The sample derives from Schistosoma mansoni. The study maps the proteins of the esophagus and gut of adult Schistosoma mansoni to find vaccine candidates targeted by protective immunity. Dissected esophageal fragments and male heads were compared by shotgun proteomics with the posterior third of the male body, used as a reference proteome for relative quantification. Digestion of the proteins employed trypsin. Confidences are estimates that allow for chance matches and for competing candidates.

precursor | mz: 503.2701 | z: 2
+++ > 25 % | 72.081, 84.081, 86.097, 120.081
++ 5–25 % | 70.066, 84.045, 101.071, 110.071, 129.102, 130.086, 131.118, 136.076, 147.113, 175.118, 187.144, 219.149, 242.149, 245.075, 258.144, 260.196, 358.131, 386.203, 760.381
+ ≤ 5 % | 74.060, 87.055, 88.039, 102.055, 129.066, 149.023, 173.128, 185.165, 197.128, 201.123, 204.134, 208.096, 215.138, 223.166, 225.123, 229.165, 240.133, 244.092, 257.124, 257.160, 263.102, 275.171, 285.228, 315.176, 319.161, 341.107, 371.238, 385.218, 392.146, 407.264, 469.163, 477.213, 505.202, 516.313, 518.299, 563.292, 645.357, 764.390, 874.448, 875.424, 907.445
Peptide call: IQNDQFLK, very strong, 99%
Modifications: none
Formula: C45H72N12O14
Monoisotopic mass: 1004.5291 Da
Error: -3.4 ppm
Bond coverage: 4 of 7
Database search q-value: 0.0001
Protein: Putative leucine-rich transmembrane proteins (A0A3Q0KPC2)
Residues: 207-214
Protein's organism: Schistosoma mansoni
Residues the ladder does not order: I1-Q2, N3-Q5
Peak labels:
147.113: y1
260.196: y2
407.264: y3
764.390: y6
242.149: b2
129.102: y1-H2O
130.086: y1-NH3
518.299: y4-NH3
875.424: y7-NH3
225.123: b2-NH3
505.202: NDQF internal
84.045: immonium Q-NH3
84.081: immonium K-NH3
86.097: immonium L/I
87.055: immonium N
88.039: immonium D
101.071: immonium Q
120.081: immonium F